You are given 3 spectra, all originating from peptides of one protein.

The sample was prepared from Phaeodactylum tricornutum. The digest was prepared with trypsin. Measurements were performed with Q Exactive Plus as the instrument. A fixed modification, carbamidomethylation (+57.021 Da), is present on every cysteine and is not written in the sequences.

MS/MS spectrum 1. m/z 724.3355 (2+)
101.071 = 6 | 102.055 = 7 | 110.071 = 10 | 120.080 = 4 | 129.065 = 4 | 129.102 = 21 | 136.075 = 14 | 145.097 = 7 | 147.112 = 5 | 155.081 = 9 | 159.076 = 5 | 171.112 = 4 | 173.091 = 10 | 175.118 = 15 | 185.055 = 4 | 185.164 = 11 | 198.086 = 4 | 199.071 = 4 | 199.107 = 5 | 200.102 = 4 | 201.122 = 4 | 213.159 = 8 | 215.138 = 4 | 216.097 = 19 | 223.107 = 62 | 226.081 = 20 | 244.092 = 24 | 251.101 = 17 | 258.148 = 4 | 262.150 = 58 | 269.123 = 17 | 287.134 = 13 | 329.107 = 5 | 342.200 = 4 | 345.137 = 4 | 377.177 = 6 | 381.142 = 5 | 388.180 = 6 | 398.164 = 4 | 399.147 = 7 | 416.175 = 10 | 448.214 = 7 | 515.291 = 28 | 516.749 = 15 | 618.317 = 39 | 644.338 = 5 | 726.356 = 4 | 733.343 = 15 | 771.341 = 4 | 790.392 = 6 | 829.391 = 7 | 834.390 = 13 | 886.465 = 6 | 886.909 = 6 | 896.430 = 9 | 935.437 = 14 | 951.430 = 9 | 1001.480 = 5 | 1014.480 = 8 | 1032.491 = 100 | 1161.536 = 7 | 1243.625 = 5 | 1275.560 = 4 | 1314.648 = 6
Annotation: E immonium at 102.055, a2 at 145.097, b2-H2O at 155.081, int(GL) at 171.112, b2 at 173.091, y1 at 175.118, int(TN-H2O) at 198.086, int(PT) at 199.107, int(TN) at 216.097, int(NE-H2O) at 226.081, int(NE) at 244.092, y2 at 262.150, b3-H2O at 269.123, b3 at 287.134, int(TNE) at 345.137, y3 at 377.177, a4 at 388.180, b4-H2O at 398.164, b4-NH3 at 399.147, b4 at 416.175, y4 at 448.214, y10++ at 516.749, y6 at 618.317, y7 at 733.343, y8 at 834.390, y9 at 935.437, y10-H2O at 1014.480, y10 at 1032.491, y11 at 1161.536
Suggested sequence: ATNEPTTDGLADSR
Match probability: 0.99

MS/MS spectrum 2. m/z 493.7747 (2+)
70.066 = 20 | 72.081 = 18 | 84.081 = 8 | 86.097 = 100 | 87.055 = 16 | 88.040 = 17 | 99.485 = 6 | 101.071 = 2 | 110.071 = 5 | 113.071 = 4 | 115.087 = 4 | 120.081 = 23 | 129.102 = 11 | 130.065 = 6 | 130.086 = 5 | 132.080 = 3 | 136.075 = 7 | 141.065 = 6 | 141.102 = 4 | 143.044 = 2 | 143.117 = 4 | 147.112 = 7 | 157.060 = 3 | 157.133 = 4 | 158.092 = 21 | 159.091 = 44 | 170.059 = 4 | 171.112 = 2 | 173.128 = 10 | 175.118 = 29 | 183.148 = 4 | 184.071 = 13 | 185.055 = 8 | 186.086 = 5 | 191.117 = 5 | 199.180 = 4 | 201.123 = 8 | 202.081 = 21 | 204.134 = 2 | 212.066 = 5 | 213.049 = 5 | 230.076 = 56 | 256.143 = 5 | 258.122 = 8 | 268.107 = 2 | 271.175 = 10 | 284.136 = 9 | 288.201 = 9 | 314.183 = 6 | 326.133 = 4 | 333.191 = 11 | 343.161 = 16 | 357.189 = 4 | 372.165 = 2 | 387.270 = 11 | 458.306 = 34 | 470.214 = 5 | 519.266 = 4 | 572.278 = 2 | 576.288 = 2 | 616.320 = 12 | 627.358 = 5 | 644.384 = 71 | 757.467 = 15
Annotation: V immonium at 72.081, L/I immonium at 86.097, a1 at 87.055, D immonium at 88.040, int(AV-CO) at 143.117, y1-NH3 at 158.092, W immonium at 159.091, int(AV) at 171.112, y1 at 175.118, a2 at 202.081, b2-H2O at 212.066, b2-NH3 at 213.049, b2 at 230.076, int(WA) at 258.122, y2-NH3 at 271.175, y2 at 288.201, y5-NH3++ at 314.183, b3-NH3 at 326.133, b3 at 343.161, int(WAV) at 357.189, y3 at 387.270, y4 at 458.306, y5-NH3 at 627.358, y5 at 644.384, y6 at 757.467
Suggested sequence: NDIWAVLR
Match probability: 0.99

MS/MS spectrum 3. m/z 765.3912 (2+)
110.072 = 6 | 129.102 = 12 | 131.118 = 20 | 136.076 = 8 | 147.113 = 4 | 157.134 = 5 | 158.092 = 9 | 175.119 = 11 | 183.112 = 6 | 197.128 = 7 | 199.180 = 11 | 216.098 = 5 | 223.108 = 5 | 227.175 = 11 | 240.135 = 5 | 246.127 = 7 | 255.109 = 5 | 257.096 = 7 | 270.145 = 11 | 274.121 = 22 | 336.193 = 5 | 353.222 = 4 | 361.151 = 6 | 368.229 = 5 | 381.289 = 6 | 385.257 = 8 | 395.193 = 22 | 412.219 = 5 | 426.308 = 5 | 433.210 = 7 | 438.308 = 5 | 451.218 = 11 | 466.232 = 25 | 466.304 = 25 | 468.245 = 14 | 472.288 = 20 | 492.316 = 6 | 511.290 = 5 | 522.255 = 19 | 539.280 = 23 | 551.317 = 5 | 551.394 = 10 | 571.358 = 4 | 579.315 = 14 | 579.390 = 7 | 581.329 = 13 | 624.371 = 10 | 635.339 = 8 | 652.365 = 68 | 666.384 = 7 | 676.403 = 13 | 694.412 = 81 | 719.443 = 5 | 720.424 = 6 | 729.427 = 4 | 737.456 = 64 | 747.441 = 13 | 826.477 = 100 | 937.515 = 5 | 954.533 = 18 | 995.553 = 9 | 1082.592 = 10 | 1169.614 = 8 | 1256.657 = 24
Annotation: y1-NH3 at 158.092, y1 at 175.119, a2 at 246.127, b2 at 274.121, b3 at 361.151, y3-NH3 at 368.229, y3 at 385.257, y4 at 472.288, int(PSAVSP) at 539.280, y5 at 571.358, y7 at 729.427, y8 at 826.477, y9-NH3 at 937.515, y9 at 954.533, y10 at 1082.592, y11 at 1169.614, y12 at 1256.657
Suggested sequence: LCSSQQPSAVSPLR
Match probability: 0.99

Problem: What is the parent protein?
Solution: DAGKc domain-containing protein (PHATRDRAFT_44806, B7FVQ2).

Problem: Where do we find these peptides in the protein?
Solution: ATNEPTTDGLADSR (151-164), LCSSQQPSAVSPLR (243-256), NDIWAVLR (432-439).

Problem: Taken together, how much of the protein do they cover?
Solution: 36 of 585 residues, which is 6%.